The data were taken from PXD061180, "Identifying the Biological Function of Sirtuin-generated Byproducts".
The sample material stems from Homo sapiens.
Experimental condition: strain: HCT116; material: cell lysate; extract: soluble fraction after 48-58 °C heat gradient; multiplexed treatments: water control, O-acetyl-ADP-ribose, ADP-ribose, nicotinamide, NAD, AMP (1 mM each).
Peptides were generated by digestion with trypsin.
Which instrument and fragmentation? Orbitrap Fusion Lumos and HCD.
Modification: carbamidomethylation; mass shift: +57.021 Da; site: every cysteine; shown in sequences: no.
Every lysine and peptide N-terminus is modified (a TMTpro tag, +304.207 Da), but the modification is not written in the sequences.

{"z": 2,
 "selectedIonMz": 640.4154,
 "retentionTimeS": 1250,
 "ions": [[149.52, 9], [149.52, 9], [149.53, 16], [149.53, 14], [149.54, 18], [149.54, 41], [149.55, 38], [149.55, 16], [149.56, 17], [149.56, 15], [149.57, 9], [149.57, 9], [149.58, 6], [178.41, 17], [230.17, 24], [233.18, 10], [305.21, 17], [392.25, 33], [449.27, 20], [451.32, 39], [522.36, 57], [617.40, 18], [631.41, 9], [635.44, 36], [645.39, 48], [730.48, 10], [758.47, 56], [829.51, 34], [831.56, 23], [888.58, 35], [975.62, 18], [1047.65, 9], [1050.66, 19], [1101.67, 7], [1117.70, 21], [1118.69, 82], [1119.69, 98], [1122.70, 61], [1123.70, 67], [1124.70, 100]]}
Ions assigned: 522.36 [y2]; 758.47 [b5]; 645.39 [b4]; 451.32 [y1]; 635.44 [y3]; 888.58 [y6]; 829.51 [b6]; 392.25 [b1]; 831.56 [y5]; 449.27 [b2]; 617.40 [a4]; 305.21 [intact tag]; 730.48 [a5]; 631.41 [parent-H2O^2]
Candidate: SGPVIAK
Conf.: 0.99
Modified residues: only the fixed ones | Molecular formula: C46[13C]14H104N10[15N]4O15 | Theoretical neutral mass: 1278.8157 Da | Error: +0.5 ppm | Share of listed intensity explained: 37% | Cleavages seen: 5 of 6 | Taxon: Homo sapiens